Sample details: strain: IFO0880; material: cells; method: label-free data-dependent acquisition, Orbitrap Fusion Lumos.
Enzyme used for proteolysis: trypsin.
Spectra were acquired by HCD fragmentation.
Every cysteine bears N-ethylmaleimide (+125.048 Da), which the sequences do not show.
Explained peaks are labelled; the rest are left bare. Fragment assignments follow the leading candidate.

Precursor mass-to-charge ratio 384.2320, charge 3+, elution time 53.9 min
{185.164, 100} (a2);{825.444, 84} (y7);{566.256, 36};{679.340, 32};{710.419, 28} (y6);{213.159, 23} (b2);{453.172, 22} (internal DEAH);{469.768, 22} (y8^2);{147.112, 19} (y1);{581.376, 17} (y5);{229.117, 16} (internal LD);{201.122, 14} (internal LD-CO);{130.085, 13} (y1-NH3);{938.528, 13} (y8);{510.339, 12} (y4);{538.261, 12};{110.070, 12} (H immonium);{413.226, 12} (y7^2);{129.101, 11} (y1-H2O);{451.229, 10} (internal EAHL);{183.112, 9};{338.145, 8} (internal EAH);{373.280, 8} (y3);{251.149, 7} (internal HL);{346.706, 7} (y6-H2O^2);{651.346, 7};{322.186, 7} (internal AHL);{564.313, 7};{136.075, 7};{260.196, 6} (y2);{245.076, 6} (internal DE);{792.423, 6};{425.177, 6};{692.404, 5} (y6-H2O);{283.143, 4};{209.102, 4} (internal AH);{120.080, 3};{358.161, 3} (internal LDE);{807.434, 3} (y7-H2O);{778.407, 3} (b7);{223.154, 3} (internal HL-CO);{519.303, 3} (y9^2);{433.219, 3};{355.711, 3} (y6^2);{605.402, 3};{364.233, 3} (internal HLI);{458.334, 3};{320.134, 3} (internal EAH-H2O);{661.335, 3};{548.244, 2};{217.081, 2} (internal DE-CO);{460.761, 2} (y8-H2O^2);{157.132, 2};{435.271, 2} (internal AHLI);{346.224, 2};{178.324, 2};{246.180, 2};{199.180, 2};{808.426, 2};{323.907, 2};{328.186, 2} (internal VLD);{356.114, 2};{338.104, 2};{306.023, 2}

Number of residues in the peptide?
10 residues in total.

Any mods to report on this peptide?
No, none to report.

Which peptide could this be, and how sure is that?
IVLDEAHLIK
Conf.: 0.99

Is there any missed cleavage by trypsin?
None present.